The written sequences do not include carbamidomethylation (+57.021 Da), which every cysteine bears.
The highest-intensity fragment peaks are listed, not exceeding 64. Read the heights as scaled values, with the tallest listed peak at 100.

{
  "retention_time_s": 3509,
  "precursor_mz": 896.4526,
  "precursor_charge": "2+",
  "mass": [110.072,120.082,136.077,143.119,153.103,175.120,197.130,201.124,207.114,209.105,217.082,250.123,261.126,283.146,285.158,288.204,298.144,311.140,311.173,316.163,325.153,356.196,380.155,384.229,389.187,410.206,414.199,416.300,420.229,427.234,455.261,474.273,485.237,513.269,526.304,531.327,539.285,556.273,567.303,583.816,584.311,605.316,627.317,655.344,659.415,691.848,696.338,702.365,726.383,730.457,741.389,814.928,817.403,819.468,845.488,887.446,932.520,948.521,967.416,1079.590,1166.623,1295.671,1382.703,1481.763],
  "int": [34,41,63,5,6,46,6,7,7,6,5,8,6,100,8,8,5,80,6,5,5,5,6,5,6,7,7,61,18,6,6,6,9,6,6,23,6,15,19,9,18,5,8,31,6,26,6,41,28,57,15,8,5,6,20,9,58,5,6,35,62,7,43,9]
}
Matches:
#1 YFVSESFSDAKDKLR [high, 99%]
Mods: none | Chemical formula: C81H122N20O26 | Matched intensity: 67% | Backbone bonds with an ion: 14 of 14 | Protein match: Tyrosine 3-monooxygenase (TH, P07101) | Residues: 462-476 | Species: Homo sapiens | Neutral mass: 1790.891 Da
Fragment ions:
| m/z | ion |
|---|---|
| 175.120 | y1+ |
| 288.204 | y2+ |
| 416.300 | y3+ |
| 531.327 | y4+ |
| 659.415 | y5+ |
| 730.457 | y6+ |
| 845.488 | y7+ |
| 932.520 | y8+ |
| 1079.590 | y9+ |
| 1166.623 | y10+ |
| 583.816 | y10++ |
| 1295.671 | y11+ |
| 1382.703 | y12+ |
| 691.848 | y12++ |
| 1481.763 | y13+ |
| 741.389 | y13++ |
| 814.928 | y14++ |
| 311.140 | b2+ |
| 410.206 | b3+ |
| 283.146 | a2+ |
| 887.446 | precursor-H2O++ |
| 217.082 | internal-SE |
| 120.082 | imm(F) |
| 136.077 | imm(Y) |

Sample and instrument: Sample origin: Homo sapiens. The spectra were recorded with HCD fragmentation.